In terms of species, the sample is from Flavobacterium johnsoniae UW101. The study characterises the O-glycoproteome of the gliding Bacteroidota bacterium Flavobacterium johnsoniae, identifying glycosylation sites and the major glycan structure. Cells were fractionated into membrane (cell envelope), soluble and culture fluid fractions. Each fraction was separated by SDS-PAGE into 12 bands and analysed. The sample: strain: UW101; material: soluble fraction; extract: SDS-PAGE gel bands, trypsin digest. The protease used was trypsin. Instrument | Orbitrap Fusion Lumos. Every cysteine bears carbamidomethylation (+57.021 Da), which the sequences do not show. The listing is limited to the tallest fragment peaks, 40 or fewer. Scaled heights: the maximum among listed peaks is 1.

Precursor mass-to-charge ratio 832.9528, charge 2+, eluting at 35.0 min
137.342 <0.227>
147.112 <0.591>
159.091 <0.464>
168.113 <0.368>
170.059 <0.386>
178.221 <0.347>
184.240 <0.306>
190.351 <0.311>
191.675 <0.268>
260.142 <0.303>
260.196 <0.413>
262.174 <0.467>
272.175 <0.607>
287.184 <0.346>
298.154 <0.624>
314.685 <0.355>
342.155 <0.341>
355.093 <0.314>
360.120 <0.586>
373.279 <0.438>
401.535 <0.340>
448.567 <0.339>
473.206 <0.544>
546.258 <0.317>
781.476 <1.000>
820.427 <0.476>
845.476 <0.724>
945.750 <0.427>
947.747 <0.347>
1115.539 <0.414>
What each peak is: 147.11 = y1 | 159.09 = Imm-W | 260.20 = y2 | 287.18 = a2 | 298.15 = b2-NH3 | 360.12 = int(PM(ox)D) | 373.28 = y3 | 473.21 = int(PM(ox)DI) | 781.48 = y7-CH4SO | 820.43 = b6 | 845.48 = y7
Putative peptide: KWLYQTPM(ox)DILIK, 90%
Modifications: oxidation on M8
Molecular formula: C79H125N17O20S
Calculated monoisotopic mass: 1663.9008 Da
Precursor error: -5.8 ppm
Matched intensity: 48%
Source protein: Phosphoribosylformylglycinamidine synthase (purL, A5FAQ1)
Measured neutral mass: 1663.891 Da